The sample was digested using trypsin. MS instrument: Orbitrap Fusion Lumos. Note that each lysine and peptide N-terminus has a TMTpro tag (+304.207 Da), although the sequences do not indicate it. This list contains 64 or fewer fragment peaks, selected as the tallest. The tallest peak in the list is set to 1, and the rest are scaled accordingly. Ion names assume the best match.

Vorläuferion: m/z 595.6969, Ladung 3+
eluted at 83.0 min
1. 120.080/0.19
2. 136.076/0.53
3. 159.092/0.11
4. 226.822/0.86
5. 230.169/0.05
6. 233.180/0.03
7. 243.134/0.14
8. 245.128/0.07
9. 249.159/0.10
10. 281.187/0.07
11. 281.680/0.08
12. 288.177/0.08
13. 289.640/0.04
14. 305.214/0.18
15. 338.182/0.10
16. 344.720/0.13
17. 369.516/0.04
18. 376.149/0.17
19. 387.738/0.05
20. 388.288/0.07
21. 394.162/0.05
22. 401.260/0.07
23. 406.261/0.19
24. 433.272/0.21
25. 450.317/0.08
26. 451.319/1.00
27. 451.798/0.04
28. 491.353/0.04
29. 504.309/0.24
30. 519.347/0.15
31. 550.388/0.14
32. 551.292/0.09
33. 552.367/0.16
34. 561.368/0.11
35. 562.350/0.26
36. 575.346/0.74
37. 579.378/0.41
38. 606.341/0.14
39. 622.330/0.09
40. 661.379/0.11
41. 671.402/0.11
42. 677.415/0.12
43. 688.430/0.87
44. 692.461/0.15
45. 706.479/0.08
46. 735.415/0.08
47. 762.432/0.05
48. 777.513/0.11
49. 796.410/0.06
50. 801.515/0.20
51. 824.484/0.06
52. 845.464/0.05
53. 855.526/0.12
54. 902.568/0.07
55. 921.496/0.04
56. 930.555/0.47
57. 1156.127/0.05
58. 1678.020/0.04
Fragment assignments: 136.076 imm. Y, 243.134 int. LE, 281.680 y2-NH3(2+), 305.214 cleaved tag, 433.272 b1, 451.319 y1, 504.309 b2, 561.368 y2-H2O, 562.350 y2-NH3, 575.346 b3, 579.378 y2, 671.402 b4-NH3, 688.430 b4, 692.461 y3, 801.515 b5, 855.526 y4, 902.568 a6, 930.555 b6
ID: QAAILEYLQK (confidence 0.99)
Modifications: only the fixed ones; Calculated mass: 1784.0693 Da; Bonds covered: 9 of 9